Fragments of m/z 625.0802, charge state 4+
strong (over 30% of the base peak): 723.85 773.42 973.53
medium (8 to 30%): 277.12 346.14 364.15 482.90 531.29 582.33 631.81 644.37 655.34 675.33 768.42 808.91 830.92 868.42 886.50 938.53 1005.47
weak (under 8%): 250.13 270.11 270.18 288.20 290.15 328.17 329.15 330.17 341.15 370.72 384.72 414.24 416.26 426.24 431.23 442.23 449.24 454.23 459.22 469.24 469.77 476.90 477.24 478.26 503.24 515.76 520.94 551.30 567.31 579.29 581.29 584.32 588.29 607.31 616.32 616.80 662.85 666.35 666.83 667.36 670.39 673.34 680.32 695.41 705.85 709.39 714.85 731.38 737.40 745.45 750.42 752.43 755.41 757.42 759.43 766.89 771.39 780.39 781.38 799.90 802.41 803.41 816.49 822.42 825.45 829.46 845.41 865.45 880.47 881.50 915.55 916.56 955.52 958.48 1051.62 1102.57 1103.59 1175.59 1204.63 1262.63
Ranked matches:
1. SVKPGDALIGLPSSGLHSN(deam)GYSLAR (98%)
Elemental formula: C109H177N31O36; Precursor mass error: -2.2 ppm; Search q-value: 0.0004; From protein: Phosphoribosylformylglycinamidine cyclo-ligase (purM, Q1D8V5); Species: Myxococcus xanthus; Precursor neutral mass: 2496.292 Da
Ions assigned:
270.11	internal-PGD
328.17	b7++
329.15	internal-PSSG
341.15	internal-PGDA
384.72	b8++
442.23	internal-PSSGL
454.23	internal-PGDAL
469.77	b10++
482.90	y14+++
503.24	y9++
567.31	internal-PGDALI
579.29	y11-H2O++
588.29	y11++
631.81	y12++
655.34	b7
675.33	y13++
714.85	y14-H2O++
723.85	y14++
750.42	b8-H2O
768.42	b8
771.39	y15-H2O++
780.39	y15++
781.38	y7
799.90	y16-H2O++
808.91	y16++
865.45	y17++
868.42	y8
881.50	b9
938.53	b10
1005.47	y9
1051.62	b11
1175.59	y11
1262.63	y12

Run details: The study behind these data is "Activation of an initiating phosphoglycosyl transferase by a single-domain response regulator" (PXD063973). This sample is of Myxococcus xanthus DK 1622 origin. Sample details: strain: DK1622 background; material: cells. For digestion, trypsin was used. Fragmentation by HCD; spectra measured on Orbitrap Exploris 480.